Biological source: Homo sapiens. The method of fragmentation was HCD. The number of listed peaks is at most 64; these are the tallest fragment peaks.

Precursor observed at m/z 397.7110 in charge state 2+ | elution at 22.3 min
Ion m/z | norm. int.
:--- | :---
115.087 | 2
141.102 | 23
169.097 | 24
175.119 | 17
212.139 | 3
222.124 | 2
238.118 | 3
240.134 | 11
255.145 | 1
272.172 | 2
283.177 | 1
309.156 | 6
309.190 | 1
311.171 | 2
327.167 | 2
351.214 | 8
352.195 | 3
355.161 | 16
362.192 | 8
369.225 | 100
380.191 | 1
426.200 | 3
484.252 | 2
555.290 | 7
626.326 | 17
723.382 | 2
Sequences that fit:
1. APAADPPR [high, 99%]
Modified residues: none
Chemical formula: C34H55N11O11
Precursor error: -1.0 ppm
Backbone bonds with an ion: 7 of 7
Organism: Homo sapiens
Precursor neutral mass: 793.407 Da
What each peak is:
| m/z | ion |
|---|---|
| 141.102 | a2 |
| 169.097 | b2 |
| 175.119 | y1 |
| 212.139 | a3 |
| 222.124 | b3-H2O |
| 240.134 | b3 |
| 255.145 | y2-NH3 |
| 272.172 | y2 |
| 283.177 | a4 |
| 311.171 | b4 |
| 351.214 | y3-H2O |
| 352.195 | y3-NH3 |
| 355.161 | internal PAAD |
| 362.192 | y7(2+) |
| 369.225 | y3 |
| 426.200 | b5 |
| 484.252 | y4 |
| 555.290 | y5 |
| 626.326 | y6 |
| 723.382 | y7 |